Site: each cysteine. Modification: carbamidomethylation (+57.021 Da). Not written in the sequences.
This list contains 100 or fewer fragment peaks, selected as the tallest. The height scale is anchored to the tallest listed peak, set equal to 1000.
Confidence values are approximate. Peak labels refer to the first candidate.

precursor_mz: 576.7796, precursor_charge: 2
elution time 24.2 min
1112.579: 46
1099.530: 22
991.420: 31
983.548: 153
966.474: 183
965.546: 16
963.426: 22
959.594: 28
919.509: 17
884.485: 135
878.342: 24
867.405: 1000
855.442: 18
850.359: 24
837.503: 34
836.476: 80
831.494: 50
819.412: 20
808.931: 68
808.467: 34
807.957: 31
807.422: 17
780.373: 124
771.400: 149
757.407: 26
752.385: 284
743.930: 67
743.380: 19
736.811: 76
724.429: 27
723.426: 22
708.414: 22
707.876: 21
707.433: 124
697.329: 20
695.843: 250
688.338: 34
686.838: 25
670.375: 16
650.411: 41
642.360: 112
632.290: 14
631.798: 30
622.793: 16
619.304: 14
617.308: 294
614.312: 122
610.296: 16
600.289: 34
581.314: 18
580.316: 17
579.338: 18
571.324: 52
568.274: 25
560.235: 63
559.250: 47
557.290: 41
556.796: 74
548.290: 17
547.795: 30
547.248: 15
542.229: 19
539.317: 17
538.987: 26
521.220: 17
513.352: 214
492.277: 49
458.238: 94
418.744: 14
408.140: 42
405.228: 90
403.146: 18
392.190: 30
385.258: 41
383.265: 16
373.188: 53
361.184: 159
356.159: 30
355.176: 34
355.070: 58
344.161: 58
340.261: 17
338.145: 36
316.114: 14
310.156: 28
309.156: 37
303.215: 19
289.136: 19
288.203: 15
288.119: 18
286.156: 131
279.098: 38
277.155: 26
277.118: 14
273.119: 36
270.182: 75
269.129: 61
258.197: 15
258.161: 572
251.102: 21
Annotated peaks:
405.228	y3
617.308	y5
309.156	y5++
780.373	y6
867.405	y7
966.474	y8
286.156	b2
373.188	b3
355.176	b3-H2O
258.161	a2
Interpretation: WVSYPDMVR 99%
Elemental formula: C53H77N13O14S
Calculated mass: 1151.5434 Da
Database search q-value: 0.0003
Protein: Aminotransferase (MXAN_3386, Q1D6Z0)
Location: 124-132
Protein's organism: Myxococcus xanthus
Observed mass: 1151.545 Da

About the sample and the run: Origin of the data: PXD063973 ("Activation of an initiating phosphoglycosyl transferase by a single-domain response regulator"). The sample comes from Myxococcus xanthus DK 1622. Recorded for this sample: strain: DK1622 background; material: cells. The protease used was trypsin. The spectra come from Orbitrap Exploris 480, and fragmentation was by HCD.